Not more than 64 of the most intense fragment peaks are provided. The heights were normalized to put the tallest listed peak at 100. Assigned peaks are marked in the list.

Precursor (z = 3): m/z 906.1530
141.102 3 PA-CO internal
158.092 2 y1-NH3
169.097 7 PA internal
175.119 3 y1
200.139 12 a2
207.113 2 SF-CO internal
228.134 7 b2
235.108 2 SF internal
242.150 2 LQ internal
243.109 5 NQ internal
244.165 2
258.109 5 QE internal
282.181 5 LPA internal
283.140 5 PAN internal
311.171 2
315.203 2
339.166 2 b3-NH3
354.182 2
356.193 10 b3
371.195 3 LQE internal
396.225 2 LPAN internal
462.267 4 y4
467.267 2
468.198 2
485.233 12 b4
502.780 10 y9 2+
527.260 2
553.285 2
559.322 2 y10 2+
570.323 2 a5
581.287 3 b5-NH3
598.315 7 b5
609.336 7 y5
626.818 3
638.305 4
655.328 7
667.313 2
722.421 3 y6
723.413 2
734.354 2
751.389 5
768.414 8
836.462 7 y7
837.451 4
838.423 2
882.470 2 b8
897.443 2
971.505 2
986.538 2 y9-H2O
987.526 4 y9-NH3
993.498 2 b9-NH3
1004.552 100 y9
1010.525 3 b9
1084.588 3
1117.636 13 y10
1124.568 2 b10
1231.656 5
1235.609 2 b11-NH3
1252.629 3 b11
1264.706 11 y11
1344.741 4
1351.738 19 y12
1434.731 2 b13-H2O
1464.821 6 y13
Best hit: NLQELGLNQNQLSFLPANLFSSLR
ID confidence: 99%
Next best: none close
Elemental formula: C121H194N34O37; Error: +1.0 ppm; Explained intensity: 81%; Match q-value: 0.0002; From protein: Platelet glycoprotein V (Gp5, O08742)

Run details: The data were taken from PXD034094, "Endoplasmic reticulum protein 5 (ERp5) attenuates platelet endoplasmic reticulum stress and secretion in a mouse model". The sample is from Mus musculus. Sample conditions: genotype: wild type; material: platelet releasate; treatment: thrombin 0.5 U/ml; time: 5 min; sex: male. Protein digestion was performed with trypsin. The mass spectrometer used was Q Exactive HF, with HCD as the fragmentation method.